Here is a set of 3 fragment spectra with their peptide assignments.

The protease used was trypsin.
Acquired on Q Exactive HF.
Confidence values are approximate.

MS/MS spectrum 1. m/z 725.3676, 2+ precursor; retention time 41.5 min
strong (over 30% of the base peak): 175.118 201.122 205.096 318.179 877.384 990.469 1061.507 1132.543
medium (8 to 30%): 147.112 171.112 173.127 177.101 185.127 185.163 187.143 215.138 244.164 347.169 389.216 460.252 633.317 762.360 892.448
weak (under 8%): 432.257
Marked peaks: y1 +K 147.11, y2 +P 244.16, y7 633.32, y8 +Q[Deamidated] 762.36, y9 +D 877.38, y10 +L 990.47, y11 +A 1061.51, y12 +A 1132.54, b2 +GF 205.10, b3 +I 318.18, b4 +A 389.22, b5 +A 460.25, a2 177.10, a5 432.26, int(IA) 185.13
Likeliest peptide: GFIAALDQ[Deamidated]SGGSTPK [confident]
Elemental formula: C63H100N16O23
Intensity explained: 69%
Measured neutral mass: 1448.721 Da

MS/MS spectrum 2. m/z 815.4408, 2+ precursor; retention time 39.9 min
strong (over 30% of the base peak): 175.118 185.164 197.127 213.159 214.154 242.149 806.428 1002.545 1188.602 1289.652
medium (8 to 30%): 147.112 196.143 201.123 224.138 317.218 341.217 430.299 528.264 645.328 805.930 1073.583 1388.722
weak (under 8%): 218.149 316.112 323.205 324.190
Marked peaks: y1 +K 147.11, y2 +A 218.15, y3 +V 317.22, y4 +I 430.30, y10 1002.55, y11 +A 1073.58, y12 +N[Deamidated] 1188.60, y13 +T 1289.65, y13(2+) 645.33, y14 +V 1388.72, b2 +QI 242.15, b3 +V 341.22, y2-NH3 201.12, b2-H2O 224.14, b3-H2O 323.21, b3-NH3 324.19, a2 214.15, precursor-H2O(2+) 806.43, int(IV-CO) 185.16, int(IV) 213.16, int(GEE) 316.11
Likeliest peptide: QIVTN[Deamidated]AGEEASVIVAK [confident]
Elemental formula: C70H120N18O26
Intensity explained: 83%
Measured neutral mass: 1628.867 Da

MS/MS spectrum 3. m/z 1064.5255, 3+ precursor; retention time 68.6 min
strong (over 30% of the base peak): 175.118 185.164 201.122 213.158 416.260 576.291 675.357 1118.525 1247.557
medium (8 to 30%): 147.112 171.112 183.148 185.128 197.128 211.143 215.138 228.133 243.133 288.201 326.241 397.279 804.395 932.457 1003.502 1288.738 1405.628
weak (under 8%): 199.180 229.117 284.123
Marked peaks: y1 +R 175.12, y2 +I 288.20, y4 +GA 416.26, y5 +C[Carbamidomethyl] 576.29, y6 +V 675.36, y7 +E 804.40, y8 +Q 932.46, y9 +A 1003.50, y10 +D 1118.53, y11 +E 1247.56, y13 +SA 1405.63, b2 +IV 213.16, b3 +I 326.24, b4 +A 397.28, a2 185.16, int(IG) 171.11, int(PI-CO) 183.15, int(IA) 185.13, int(EV-CO) 201.12, int(PI) 211.14, int(EV) 229.12
Likeliest peptide: IVIAYEPIWAIGTGETASAEDAQEVC[Carbamidomethyl]GAIR with an M+1 precursor [fairly confident]
Elemental formula: C140H220N36O47S
Intensity explained: 83%
Measured neutral mass: 3190.555 Da (M+1 peak)